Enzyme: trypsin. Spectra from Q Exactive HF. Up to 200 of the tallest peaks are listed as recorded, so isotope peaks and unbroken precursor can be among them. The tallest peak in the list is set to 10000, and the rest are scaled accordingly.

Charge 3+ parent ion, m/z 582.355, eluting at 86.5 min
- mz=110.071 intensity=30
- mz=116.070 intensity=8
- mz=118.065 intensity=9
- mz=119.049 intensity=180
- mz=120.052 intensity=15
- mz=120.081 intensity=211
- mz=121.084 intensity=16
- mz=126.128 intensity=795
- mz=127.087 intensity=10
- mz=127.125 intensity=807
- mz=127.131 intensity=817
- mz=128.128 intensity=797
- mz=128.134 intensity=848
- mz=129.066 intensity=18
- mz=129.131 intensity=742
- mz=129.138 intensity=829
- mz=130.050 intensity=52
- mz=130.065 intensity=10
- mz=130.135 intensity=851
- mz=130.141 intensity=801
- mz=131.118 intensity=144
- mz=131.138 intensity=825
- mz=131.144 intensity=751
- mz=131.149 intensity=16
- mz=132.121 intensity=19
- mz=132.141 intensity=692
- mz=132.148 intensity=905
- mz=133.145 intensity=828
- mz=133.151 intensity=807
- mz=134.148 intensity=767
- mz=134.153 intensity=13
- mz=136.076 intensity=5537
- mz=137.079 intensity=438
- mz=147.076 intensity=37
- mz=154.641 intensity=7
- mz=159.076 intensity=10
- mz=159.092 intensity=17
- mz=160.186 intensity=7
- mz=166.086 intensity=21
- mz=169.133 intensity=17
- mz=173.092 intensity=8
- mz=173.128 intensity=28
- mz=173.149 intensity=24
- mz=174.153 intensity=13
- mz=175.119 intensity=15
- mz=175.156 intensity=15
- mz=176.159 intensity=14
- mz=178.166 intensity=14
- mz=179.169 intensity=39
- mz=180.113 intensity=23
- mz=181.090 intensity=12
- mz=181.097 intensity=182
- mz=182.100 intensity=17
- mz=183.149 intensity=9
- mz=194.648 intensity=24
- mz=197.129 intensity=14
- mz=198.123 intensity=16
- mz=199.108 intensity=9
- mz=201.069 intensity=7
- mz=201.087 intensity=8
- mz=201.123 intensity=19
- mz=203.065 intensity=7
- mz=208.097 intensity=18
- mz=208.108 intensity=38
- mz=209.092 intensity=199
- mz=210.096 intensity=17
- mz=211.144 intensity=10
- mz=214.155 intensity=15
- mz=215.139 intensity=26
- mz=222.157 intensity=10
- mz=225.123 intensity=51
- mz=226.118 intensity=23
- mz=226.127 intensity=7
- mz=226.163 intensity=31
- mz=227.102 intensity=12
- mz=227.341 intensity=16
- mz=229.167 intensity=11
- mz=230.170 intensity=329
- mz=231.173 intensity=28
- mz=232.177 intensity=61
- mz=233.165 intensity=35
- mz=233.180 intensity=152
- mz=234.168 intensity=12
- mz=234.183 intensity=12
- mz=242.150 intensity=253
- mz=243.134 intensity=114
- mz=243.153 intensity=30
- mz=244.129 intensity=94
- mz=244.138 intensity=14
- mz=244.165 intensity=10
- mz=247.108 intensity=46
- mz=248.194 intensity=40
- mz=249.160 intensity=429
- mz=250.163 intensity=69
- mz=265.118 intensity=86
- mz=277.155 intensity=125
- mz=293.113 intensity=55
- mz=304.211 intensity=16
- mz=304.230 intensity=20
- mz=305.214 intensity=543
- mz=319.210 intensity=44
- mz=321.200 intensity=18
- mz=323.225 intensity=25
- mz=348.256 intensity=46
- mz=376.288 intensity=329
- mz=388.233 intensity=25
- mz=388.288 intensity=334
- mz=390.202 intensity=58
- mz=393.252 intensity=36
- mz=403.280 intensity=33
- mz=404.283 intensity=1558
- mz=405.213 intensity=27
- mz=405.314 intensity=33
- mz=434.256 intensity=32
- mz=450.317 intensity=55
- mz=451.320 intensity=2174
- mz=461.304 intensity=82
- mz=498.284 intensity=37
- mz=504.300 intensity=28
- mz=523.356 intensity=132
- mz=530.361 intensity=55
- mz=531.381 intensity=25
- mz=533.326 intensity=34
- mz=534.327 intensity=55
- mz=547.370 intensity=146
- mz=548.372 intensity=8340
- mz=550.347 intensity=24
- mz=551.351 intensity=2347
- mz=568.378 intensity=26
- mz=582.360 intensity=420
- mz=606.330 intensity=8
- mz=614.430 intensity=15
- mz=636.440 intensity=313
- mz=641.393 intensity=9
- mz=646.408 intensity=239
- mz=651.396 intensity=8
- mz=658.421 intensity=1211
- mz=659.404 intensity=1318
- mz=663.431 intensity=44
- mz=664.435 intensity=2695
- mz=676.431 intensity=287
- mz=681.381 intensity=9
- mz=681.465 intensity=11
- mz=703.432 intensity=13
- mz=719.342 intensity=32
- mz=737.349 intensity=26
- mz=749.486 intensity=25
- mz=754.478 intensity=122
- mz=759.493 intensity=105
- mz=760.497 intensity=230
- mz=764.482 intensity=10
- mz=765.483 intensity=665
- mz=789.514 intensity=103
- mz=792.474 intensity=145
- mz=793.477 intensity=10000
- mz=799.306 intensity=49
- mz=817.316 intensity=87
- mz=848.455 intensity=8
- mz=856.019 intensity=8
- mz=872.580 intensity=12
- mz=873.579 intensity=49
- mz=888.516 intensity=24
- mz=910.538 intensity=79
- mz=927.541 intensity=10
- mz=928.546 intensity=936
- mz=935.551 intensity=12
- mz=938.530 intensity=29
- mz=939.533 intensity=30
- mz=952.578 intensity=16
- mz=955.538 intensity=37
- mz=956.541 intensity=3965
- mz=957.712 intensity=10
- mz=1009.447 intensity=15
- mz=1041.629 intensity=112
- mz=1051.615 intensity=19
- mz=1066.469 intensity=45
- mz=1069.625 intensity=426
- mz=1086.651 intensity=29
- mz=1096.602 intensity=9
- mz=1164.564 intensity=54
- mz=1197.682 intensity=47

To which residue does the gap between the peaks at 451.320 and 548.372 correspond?
The spacing of 97.052 matches proline (P), whose residue mass is 97.053.

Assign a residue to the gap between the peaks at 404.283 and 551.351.
The spacing comes out at 147.068. That corresponds to phenylalanine (F), residue mass 147.068.

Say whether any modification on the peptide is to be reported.
Yes, as follows: a TMTpro tag on the N-terminus and a TMTpro tag on K9.

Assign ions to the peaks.
m/z 451.320: y1
m/z 226.163: y1++
m/z 548.372: y2
m/z 676.431: y3
m/z 789.514: y4
m/z 952.578: y5
m/z 404.283: b1
m/z 551.351: b2
m/z 664.435: b3
m/z 793.477: b4
m/z 956.541: b5
m/z 1069.625: b6
m/z 1197.682: b7
m/z 530.361: y2-H2O
m/z 658.421: y3-H2O
m/z 659.404: y3-NH3
m/z 935.551: y5-NH3
m/z 938.530: b5-H2O
m/z 1051.615: b6-H2O
m/z 376.288: a1
m/z 523.356: a2
m/z 636.440: a3
m/z 765.483: a4
m/z 928.546: a5
m/z 1041.629: a6
m/z 198.123: QP-CO internal
m/z 214.155: IQ-CO internal
m/z 215.139: LE-CO internal
m/z 225.123: LE-H2O internal
m/z 226.118: QP internal
m/z 242.150: IQ internal
m/z 243.134: LE internal
m/z 249.160: YI-CO internal
m/z 265.118: EY-CO internal
m/z 277.155: YI internal
m/z 293.113: EY internal
m/z 390.202: FLE internal
m/z 405.213: YIQ internal
m/z 120.081: imm F
m/z 136.076: imm Y
m/z 305.214: tag ion
m/z 126.128: tag reporter
m/z 127.125: tag reporter
m/z 127.131: tag reporter
m/z 128.128: tag reporter
m/z 128.134: tag reporter
m/z 129.131: tag reporter
m/z 129.138: tag reporter
m/z 130.135: tag reporter
m/z 130.141: tag reporter
m/z 131.138: tag reporter
m/z 131.144: tag reporter
m/z 131.149: tag reporter
m/z 132.141: tag reporter
m/z 132.148: tag reporter
m/z 133.145: tag reporter
m/z 133.151: tag reporter
m/z 134.148: tag reporter
m/z 134.153: tag reporter
m/z 121.084: imm F iso1
m/z 137.079: imm Y iso1
m/z 226.127: LE-H2O internal iso1
m/z 243.153: IQ internal iso1
m/z 244.138: LE internal iso1
m/z 250.163: YI-CO internal iso1
m/z 939.533: b5-H2O iso1

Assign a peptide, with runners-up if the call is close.
(tmtpro)-VFLEYIQPK(tmtpro) - very strong

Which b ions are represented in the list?
b1, b2, b3, b4, b5, b6 and b7.

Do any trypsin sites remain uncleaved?
None present.

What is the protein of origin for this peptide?
Ubiquitin conjugation factor E4 A (Ube4a, Q6P7A2), residues 309 to 317.